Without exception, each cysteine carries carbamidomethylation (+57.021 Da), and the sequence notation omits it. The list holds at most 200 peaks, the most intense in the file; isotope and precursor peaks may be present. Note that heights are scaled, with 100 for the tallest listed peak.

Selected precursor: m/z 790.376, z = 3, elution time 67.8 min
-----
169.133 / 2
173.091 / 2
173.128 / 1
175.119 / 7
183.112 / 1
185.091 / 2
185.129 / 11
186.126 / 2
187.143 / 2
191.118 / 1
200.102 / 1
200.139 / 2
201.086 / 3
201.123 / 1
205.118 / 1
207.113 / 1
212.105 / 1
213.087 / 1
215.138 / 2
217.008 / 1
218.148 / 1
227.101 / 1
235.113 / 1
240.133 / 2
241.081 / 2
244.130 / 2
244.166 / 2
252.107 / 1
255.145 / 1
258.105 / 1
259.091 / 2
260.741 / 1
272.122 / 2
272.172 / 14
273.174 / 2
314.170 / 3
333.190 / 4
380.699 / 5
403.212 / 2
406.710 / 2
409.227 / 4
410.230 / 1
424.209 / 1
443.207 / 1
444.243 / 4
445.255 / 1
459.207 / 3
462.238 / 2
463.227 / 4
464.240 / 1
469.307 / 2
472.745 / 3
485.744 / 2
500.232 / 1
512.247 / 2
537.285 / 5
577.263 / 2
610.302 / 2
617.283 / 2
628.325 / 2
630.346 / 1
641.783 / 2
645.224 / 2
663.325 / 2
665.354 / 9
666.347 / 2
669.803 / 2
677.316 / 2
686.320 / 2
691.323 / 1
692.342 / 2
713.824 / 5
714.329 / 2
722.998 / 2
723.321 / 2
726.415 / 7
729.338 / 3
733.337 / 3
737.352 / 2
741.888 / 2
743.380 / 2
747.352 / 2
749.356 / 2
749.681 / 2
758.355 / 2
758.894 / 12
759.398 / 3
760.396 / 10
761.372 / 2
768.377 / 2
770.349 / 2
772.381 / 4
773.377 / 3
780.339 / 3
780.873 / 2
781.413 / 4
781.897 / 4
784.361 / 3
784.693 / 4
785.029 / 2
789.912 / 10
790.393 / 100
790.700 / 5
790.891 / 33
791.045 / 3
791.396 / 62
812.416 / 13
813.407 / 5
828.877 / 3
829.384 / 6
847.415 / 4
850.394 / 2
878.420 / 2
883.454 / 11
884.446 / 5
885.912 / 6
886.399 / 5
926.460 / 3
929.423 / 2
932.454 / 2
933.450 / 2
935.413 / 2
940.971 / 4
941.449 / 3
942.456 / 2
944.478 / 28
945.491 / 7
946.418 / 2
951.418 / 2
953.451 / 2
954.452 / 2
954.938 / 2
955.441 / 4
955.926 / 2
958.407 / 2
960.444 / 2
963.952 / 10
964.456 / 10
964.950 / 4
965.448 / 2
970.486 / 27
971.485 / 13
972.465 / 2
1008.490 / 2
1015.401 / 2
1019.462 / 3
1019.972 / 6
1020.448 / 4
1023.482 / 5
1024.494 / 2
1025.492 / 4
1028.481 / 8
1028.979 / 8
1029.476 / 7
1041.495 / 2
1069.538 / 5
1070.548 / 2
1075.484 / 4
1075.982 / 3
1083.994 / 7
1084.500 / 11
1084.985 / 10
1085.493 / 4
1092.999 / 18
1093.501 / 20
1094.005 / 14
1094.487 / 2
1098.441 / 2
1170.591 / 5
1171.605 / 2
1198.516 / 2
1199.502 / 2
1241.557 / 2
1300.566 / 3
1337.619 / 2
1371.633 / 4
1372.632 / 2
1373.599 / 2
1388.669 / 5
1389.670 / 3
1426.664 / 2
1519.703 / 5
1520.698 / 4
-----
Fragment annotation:
175.119,y1 +R
272.172,y2 +P
409.227,y3 +H
205.118,y3^2
537.285,y4 +Q
665.354,y5 +Q
812.416,y6 +F
406.710,y6^2
883.454,y7 +A
970.486,y8 +S
485.744,y8^2
1069.538,y9 +V
1170.591,y10 +T
1388.669,y11 +W[+31.9898]
1519.703,y12 +M
828.877,y13^2 +H
885.912,y14^2 +N
963.952,y16^2 +GV
1028.481,y17^2 +E
1092.999,y18^2 +E
185.129,b2 +AI
314.170,b3 +E
443.207,b4 +E
500.232,b5 +G
850.394,b8 +VNH
1199.502,b10 +MW[+31.9898]
1300.566,b11 +T
255.145,y2-NH3
953.451,y8-NH3
1371.633,y11-NH3
686.320,y11-NH3^2
954.938,y16-H2O^2
955.441,y16-NH3^2
1019.462,y17-H2O^2
1019.972,y17-NH3^2
1083.994,y18-H2O^2
1084.500,y18-NH3^2
641.783,b11-H2O^2
691.323,b12-H2O^2
770.349,b14-H2O^2
784.361,precursor-H2O^3
173.128,int TV-CO
183.112,int TV-H2O
201.123,int TV
241.081,int EE-H2O
252.107,int NH
259.091,int EE
273.174,y2 M+1
410.230,y3 M+1
784.693,precursor-H2O^3 M+1
785.029,precursor-H2O^3 M+2
829.384,y13^2 M+1
964.456,y16^2 M+1
964.950,y16^2 M+2
965.448,y16^2 M+3
971.485,y8 M+1
1028.979,y17^2 M+1
1029.476,y17^2 M+2
1070.548,y9 M+1
1093.501,y18^2 M+1
1094.005,y18^2 M+2
1372.632,y11-NH3 M+1
1389.670,y11 M+1
1520.698,y12 M+1
Proposed peptides:
1. AIEEGVNHMW[+31.9898]TVSAFQQHPR, probability 0.90
Chemical formula: C103H153N31O32S; Explained intensity: 39%; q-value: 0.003; Observed mass: 2368.106 Da; Order not shown by the fragments: A1-I2

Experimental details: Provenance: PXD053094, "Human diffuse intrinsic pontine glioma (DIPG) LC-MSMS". Species sampled: Homo sapiens. Experimental condition: material: anti-Flag immunoprecipitate from whole-cell lysate; extract: Flag affinity pull-down, SDS-PAGE gel bands. Proteins were subjected to digestion with trypsin. The peptide ions were fragmented by HCD; the mass spectrometer was Q Exactive HF.